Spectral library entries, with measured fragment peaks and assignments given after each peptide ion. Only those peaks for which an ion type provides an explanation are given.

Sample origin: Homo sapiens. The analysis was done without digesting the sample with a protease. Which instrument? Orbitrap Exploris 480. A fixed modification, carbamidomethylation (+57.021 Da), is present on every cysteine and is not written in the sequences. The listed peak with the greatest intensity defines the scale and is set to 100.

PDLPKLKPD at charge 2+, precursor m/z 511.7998
185.093 Th, 16 a(2); 213.087 Th, 100 b(2); 226.155 Th, 26 PK internal; 231.098 Th, 81 y(2); 242.187 Th, 7 KL internal
326.172 Th, 35 b(3); 339.241 Th, 16 LPK internal; 349.218 Th, 12 y(6) 2+; 359.194 Th, 11 y(3); 396.753 Th, 3 b(7) 2+
405.758 Th, 24 y(7) 2+; 423.224 Th, 3 b(4); 445.278 Th, 5 b(8) 2+; 452.322 Th, 4 LPKL internal; 463.273 Th, 6 y(8) 2+
467.336 Th, 26 PKLK internal; 472.279 Th, 6 y(4); 502.791 Th, 12 prec-H2O 2+; 551.318 Th, 6 b(5); 600.372 Th, 5 y(5)
636.414 Th, 4 a(6); 646.393 Th, 8 b(6)-H2O; 664.402 Th, 17 b(6); 697.426 Th, 83 y(6); 792.500 Th, 20 b(7)
810.510 Th, 20 y(7); 925.542 Th, 14 y(8)
Probability: 99%

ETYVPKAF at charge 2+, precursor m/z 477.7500
102.055 Th, 5 a(1); 120.081 Th, 6 imm. F; 136.076 Th, 51 imm. Y; 166.087 Th, 8 y(1); 203.103 Th, 11 a(2)
213.087 Th, 11 b(2)-H2O; 226.155 Th, 41 PK internal; 231.098 Th, 8 b(2); 235.145 Th, 13 YV-CO internal; 237.123 Th, 5 y(2)
263.138 Th, 3 YV internal; 265.117 Th, 2 TY internal; 297.193 Th, 15 PKA internal; 325.224 Th, 2 VPK internal; 365.219 Th, 8 y(3)
376.151 Th, 14 b(3)-H2O; 394.162 Th, 3 b(3); 396.263 Th, 3 VPKA internal; 462.272 Th, 100 y(4); 475.222 Th, 3 b(4)-H2O
561.341 Th, 16 y(5); 724.405 Th, 11 y(6); 771.408 Th, 2 b(7)-H2O
Probability: 99%

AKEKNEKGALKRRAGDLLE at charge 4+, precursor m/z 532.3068
102.055 Th, 10 imm. E; 130.050 Th, 14 y(1)-H2O; 148.060 Th, 54 y(1); 200.139 Th, 14 b(2); 261.146 Th, 6 y(2)
329.182 Th, 6 b(3); 414.731 Th, 11 b(7) 2+; 514.546 Th, 26 y(18) 4+; 514.799 Th, 33 y(18) 4+ M+1; 527.804 Th, 32 prec-H2O 4+
528.055 Th, 47 prec-NH3 4+; 528.305 Th, 39 prec-NH3 4+ M+1; 585.001 Th, 44 b(16) 3+; 600.015 Th, 17 y(16) 3+; 622.696 Th, 27 b(17) 3+
643.030 Th, 100 y(17) 3+; 649.881 Th, 53 y(12) 2+; 660.392 Th, 51 b(18) 3+; 685.728 Th, 25 y(18) 3+; 713.928 Th, 13 y(13) 2+
778.447 Th, 12 y(14) 2+; 835.476 Th, 21 y(15) 2+
Probability: 99%

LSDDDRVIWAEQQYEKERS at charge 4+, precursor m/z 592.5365
101.071 Th, 6 imm. Q; 102.055 Th, 3 imm. E; 136.076 Th, 4 imm. Y; 159.092 Th, 10 imm. W; 173.129 Th, 15 a(2)
201.124 Th, 11 b(2); 262.151 Th, 3 y(2); 387.189 Th, 2 EKE internal; 391.194 Th, 2 y(3); 401.189 Th, 2 b(7) 2+
406.202 Th, 3 y(6) 2+; 461.225 Th, 2 y(7)-H2O 2+; 461.721 Th, 2 y(7)-NH3 2+; 470.230 Th, 2 y(7) 2+; 519.290 Th, 5 y(4)
525.258 Th, 3 y(8)-H2O 2+; 525.749 Th, 5 y(8)-NH3 2+; 534.262 Th, 5 y(8) 2+; 550.767 Th, 2 b(9) 2+; 588.285 Th, 2 prec-NH3 4+
589.781 Th, 2 y(9)-H2O 2+; 598.782 Th, 5 y(9) 2+; 607.982 Th, 3 y(14) 3+; 608.314 Th, 4 y(14) 3+ M+1; 634.301 Th, 11 y(10) 2+
646.323 Th, 11 y(15) 3+; 648.333 Th, 9 y(5); 684.665 Th, 9 y(16) 3+; 718.831 Th, 2 y(11)-NH3 2+; 723.007 Th, 45 y(17) 3+
727.340 Th, 16 y(11) 2+; 752.019 Th, 100 y(18) 3+; 773.383 Th, 2 a(7); 783.885 Th, 2 y(12) 2+; 801.374 Th, 14 b(7)
811.395 Th, 13 y(6); 914.458 Th, 4 b(8); 939.453 Th, 8 y(7); 1067.510 Th, 5 y(8); 1196.552 Th, 3 y(9)
1267.602 Th, 2 y(10)
Probability: 99%

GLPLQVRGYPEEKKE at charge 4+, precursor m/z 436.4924
102.055 Th, 10 imm. E; 130.050 Th, 6 y(1)-H2O; 136.076 Th, 9 imm. Y; 143.118 Th, 100 a(2); 148.061 Th, 5 y(1)
171.113 Th, 19 b(2); 258.144 Th, 7 y(2)-H2O; 276.157 Th, 11 y(2); 380.199 Th, 10 y(6) 2+; 393.965 Th, 69 y(13) 4+
394.217 Th, 54 y(13) 4+ M+1; 404.255 Th, 4 y(3); 492.602 Th, 10 y(12) 3+; 524.952 Th, 88 y(13) 3+; 617.826 Th, 8 y(10) 2+
681.855 Th, 36 y(11) 2+; 738.398 Th, 26 y(12) 2+; 759.390 Th, 7 y(6)
Probability: 99%